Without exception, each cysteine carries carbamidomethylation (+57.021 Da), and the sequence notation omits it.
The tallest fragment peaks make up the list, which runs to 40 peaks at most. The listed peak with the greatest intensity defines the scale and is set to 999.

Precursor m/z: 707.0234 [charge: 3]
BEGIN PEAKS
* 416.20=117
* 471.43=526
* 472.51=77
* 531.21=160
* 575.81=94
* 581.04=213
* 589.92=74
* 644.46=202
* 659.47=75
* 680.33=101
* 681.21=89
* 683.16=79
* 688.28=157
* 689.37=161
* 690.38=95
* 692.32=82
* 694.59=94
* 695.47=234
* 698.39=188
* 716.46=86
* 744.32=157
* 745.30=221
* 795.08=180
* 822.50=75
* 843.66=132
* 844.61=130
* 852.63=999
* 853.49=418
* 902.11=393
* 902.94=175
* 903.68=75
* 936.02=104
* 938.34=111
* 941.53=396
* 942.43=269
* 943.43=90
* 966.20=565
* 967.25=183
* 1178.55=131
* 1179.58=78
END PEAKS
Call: no reliable match

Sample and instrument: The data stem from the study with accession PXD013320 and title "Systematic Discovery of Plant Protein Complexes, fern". The sample was taken from Ceratopteris richardii. Sample conditions: run type: fraction series; material: frond extract; extract: native extract, size exclusion chromatography. Protein cleavage by trypsin. Data acquired on Orbitrap Fusion. Fragment m/z values are accurate only to about 0.5.